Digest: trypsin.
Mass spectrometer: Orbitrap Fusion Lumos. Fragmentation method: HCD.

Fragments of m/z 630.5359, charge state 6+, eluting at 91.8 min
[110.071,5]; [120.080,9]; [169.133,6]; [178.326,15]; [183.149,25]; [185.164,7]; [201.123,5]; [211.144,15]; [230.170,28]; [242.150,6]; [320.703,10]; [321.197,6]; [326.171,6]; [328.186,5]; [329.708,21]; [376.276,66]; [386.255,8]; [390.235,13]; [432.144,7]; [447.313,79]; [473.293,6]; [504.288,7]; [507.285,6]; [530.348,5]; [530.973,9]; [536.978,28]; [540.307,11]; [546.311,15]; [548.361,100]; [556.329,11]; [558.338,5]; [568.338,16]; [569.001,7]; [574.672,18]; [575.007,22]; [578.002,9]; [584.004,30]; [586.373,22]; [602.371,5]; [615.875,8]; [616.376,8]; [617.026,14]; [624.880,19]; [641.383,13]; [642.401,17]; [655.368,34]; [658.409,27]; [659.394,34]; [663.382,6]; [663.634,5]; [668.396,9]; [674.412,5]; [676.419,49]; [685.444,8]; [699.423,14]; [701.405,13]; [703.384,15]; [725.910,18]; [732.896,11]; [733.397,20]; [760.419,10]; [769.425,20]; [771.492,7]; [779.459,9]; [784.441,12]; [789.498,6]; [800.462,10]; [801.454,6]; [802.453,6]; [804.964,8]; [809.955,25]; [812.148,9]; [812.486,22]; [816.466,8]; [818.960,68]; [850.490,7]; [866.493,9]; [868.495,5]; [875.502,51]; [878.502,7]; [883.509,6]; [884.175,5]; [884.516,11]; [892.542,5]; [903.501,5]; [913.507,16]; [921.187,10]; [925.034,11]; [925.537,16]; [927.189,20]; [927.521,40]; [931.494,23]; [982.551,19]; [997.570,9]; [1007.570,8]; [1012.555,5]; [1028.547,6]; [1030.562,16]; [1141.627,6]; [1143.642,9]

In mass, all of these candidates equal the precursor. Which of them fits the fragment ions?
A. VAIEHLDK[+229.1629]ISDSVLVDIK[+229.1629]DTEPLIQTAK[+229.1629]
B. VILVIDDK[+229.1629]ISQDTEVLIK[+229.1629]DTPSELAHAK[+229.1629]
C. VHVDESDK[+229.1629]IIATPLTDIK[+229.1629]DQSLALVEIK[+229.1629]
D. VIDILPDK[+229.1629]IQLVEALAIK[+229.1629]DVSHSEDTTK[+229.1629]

Candidate A: VAIEHLDK[+229.1629]ISDSVLVDIK[+229.1629]DTEPLIQTAK[+229.1629]. Count of matched b and y ions: 23 for A, 3 for B, 7 for C and 2 for D.

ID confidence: secure
Identified fragments:
ion	m/z
imm(H)	110.07
int. PL-CO	183.15
int. IS	201.12
int. PL	211.14
cleaved tag	230.17
int. IQ	242.15
int. LVD	328.19
y4-H2O 2+	329.71
y1	376.28
y2	447.31
int. DK[+229.1629]	473.29
y3-H2O	530.35
b13 3+	546.31
y3	548.36
y8-NH3 2+	556.33
b8 2+	568.34
b14 3+	584.00
int. LDK[+229.1629]	586.37
b9-H2O 2+	615.88
b9-H2O 2+ iso1	616.38
b15 3+	617.03
b9 2+	624.88
b16 3+	655.37
y4-H2O	658.41
y4-NH3	659.39
b6	663.38
b10 2+	668.40
y4	676.42
int. VDIK[+229.1629]	685.44
int. DIK[+229.1629]D	701.41
int. K[+229.1629]DTE	703.38
b11 2+	725.91
b12-H2O 2+	760.42
b12 2+	769.43
y5-H2O	771.49
y5	789.50
b13-H2O 2+	809.96
b18 3+	812.15
b18 3+ iso1	812.49
b13 2+	818.96
b19 3+	850.49
b14-H2O 2+	866.49
b14 2+	875.50
b20 3+	884.18
b20 3+ iso1	884.52
b15 2+	925.03
b15 2+ iso1	925.54
b21 3+	927.19
b21 3+ iso1	927.52
b16 2+	982.55